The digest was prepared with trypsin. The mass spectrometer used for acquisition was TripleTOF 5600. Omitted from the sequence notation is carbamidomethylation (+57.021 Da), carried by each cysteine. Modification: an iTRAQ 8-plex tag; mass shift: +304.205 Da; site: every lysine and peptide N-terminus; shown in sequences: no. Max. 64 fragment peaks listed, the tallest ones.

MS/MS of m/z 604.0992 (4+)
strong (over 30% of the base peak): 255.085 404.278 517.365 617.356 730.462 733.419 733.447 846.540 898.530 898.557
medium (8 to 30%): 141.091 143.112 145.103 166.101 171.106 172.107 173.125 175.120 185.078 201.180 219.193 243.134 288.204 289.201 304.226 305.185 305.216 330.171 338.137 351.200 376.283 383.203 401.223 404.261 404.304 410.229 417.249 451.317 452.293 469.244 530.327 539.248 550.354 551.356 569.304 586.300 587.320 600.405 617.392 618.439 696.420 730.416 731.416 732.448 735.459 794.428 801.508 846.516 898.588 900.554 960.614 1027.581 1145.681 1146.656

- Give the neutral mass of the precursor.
  M = (m/z − 1.00728) × 4 = 2412.368 Da.

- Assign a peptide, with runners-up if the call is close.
  VLTDLIEGLQEPALSLELR
Conf.: high, 99%
Other candidates: none

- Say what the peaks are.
  404.28 [b1] | 898.53 [y8] | 733.45 [b4] | 617.36 [y5] | 517.37 [b2] | 288.20 [y2] | 1027.58 [y9] | 846.52 [b5] | 175.12 [y1] | 305.22 [whole tag] | 417.25 [y3] | 376.28 [a1] | 530.33 [y4] | 1145.68 [b8] | 600.41 [b3-H2O]

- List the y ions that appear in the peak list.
  y1, y2, y3, y4, y5, y8 and y9.

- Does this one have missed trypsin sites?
  Missed sites: 0.